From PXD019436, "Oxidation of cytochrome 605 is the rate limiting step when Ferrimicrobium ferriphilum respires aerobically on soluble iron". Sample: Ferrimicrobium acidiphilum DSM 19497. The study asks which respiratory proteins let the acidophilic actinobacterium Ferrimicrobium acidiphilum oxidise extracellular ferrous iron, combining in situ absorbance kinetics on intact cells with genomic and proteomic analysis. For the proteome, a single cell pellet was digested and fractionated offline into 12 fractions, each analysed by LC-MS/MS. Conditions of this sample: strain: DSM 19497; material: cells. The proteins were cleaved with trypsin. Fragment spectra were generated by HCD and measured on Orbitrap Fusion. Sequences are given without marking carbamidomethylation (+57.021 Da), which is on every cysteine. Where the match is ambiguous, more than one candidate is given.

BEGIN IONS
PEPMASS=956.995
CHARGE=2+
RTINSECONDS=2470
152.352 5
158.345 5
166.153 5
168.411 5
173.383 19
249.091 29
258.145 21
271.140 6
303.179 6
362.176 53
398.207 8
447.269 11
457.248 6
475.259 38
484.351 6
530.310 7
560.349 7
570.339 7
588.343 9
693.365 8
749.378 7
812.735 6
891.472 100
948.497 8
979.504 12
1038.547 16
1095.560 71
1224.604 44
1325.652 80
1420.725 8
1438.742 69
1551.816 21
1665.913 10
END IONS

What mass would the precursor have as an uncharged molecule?
(m/z − 1.00728) × 2 = 1911.975 Da.

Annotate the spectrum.
303.179 = y3 +AGR | 530.310 = y6 +GGL | 693.365 = y7 +Y | 891.472 = y9 +PT | 1038.547 = y10 +F | 1095.560 = y11 +G | 1224.604 = y12 +E | 1325.652 = y13 +T | 1438.742 = y14 +L | 1551.816 = y15 +I | 249.091 = b2 +TM[Oxidation] | 362.176 = b3 +L | 475.259 = b4 +I | 588.343 = b5 +L | 1420.725 = y14-H2O | 457.248 = b4-H2O | 570.339 = b5-H2O | 560.349 = a5 | 948.497 = precursor-NH3 2+

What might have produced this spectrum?
* TM[Oxidation]LILTEGFPTYGGLAGR	firm, 99%

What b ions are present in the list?
b2, b3, b4 and b5.